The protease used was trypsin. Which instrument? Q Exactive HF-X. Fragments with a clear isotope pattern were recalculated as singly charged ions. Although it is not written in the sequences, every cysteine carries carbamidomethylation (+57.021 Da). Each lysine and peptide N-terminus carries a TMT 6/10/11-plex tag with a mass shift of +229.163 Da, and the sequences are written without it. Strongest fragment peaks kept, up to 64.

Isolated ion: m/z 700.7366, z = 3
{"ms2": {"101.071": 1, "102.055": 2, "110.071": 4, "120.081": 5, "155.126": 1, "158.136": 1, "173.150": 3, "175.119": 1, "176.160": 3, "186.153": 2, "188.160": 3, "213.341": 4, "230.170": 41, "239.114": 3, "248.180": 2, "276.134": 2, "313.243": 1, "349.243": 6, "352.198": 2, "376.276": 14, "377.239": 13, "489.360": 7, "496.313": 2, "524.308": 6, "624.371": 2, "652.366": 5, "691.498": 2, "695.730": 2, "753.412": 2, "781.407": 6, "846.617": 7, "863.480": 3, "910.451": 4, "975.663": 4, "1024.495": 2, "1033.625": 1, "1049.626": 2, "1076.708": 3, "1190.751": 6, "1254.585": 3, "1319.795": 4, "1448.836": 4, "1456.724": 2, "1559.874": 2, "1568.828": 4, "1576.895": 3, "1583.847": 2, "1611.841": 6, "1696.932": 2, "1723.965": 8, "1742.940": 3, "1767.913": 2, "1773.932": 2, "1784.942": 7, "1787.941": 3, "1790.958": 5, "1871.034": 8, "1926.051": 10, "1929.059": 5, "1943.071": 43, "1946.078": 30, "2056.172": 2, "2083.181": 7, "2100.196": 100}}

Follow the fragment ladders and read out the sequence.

For the precursor at m/z 700.7366 in charge state 3+, the neutral mass is 2099.188 Da.

The y series is read from the C-terminus and starts from water plus a proton (19.018):
y1 376.276: +357.258 = K(+229.16)
y2 489.360: +113.084 = L/I
y3 846.617: +357.257 = K(+229.16)
y4 975.663: +129.046 = E
y5 1076.708: +101.045 = T
y6 1190.751: +114.043 = N
y7 1319.795: +129.044 = E
y8 1448.836: +129.041 = E
y9 1576.895: +128.059 = Q
y10 1723.965: +147.070 = F
MH+ minus the last y ion: 376.23 = F with the terminal +229.16

Beginning at a proton (1.007), read the b ions from the N-terminus:
b1 377.239: +376.232 = F with the terminal +229.16
b2 524.308: +147.069 = F
b3 652.366: +128.058 = Q
b4 781.407: +129.041 = E
b5 910.451: +129.044 = E
b6 1024.495: +114.044 = N
b8 1254.585: +230.090 = perhaps E + T, or M + V (order unknown)
b9 1611.841: +357.256 = K(+229.16)
Step from the final b ion to the whole peptide (MH+ - H2O): 470.34 = perhaps K(+229.16) + L/I (order unknown)

We match the spectrum to FFQEENTEKLK, calculated mass 2099.187 Da. The steps do not tell L from I, so the letters chosen there are not shown by the ladders.

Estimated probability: 99%
Peak identities:
2100.196: precursor
230.170: intact tag
376.276: y1
377.239: b1
1723.965: y10
846.617: y3
489.360: y2
349.243: a1
1190.751: y6
524.308: b2
1611.841: b9
781.407: b4
652.366: b3
120.081: immonium F
1448.836: y8
1319.795: y7
910.451: b5
975.663: y4
1576.895: y9
1076.708: y5
1254.585: b8
1024.495: b6
496.313: a2
624.371: a3
1583.847: a9
1559.874: y9-NH3
753.412: a4
102.055: immonium E
101.071: immonium Q